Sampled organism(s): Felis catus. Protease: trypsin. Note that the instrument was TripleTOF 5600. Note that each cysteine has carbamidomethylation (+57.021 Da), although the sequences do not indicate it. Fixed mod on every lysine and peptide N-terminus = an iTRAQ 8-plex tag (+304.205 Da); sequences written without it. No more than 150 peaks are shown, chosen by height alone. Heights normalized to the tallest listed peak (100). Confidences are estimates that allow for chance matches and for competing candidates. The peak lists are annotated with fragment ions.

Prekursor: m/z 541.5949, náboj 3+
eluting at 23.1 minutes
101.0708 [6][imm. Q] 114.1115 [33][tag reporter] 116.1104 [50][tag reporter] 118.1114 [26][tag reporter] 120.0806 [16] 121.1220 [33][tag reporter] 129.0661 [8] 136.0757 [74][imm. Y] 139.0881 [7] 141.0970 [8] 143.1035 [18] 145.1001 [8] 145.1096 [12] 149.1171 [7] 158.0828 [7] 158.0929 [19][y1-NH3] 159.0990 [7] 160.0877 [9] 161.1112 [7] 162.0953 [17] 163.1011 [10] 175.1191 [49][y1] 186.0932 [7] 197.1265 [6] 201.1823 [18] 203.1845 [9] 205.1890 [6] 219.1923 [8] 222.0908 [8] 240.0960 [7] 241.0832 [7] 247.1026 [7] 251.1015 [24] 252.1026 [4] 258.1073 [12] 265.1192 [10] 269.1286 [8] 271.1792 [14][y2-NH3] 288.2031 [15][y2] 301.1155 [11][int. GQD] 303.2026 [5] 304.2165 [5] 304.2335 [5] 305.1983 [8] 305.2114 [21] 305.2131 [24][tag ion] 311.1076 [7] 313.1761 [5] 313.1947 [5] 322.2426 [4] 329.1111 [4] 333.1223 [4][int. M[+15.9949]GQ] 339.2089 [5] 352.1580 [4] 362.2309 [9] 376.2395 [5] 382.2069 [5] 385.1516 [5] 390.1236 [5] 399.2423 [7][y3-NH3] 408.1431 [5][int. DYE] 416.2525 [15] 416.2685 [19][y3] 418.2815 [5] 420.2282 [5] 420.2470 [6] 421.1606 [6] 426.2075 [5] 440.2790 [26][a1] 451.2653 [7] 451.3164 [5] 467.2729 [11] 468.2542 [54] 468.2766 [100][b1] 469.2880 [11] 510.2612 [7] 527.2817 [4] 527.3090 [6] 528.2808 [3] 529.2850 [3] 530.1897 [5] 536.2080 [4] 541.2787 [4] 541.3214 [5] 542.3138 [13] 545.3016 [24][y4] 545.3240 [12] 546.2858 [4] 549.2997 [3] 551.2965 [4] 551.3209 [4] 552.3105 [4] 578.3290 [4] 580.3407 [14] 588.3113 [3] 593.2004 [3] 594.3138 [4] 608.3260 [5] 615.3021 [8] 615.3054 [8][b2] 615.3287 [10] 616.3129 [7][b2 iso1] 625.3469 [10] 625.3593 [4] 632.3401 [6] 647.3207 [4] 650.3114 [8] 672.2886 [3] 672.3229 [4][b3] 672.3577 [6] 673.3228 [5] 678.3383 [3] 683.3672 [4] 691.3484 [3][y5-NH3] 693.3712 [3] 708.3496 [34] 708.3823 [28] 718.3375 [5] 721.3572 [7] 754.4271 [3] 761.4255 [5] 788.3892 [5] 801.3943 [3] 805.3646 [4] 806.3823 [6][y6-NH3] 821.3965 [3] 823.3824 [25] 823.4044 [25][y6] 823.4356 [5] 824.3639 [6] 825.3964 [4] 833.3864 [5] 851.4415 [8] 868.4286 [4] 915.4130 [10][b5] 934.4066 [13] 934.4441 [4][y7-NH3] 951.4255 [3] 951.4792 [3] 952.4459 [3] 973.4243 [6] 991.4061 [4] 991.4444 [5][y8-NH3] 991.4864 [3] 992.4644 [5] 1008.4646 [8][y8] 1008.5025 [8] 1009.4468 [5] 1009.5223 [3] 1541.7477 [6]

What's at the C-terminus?
Arginine (R)

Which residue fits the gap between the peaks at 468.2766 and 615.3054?
Peak-to-peak difference 147.0288; matches methionine (M) with oxidation, residue mass 147.0354.

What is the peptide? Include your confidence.
1. YM[+15.9949]GQDYEQLR (very strong)

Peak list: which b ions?
b1, b2, b3 and b5.

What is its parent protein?
Calpain-1 catalytic subunit (IARS1, A0ABI7ZY33), residues 123 to 132.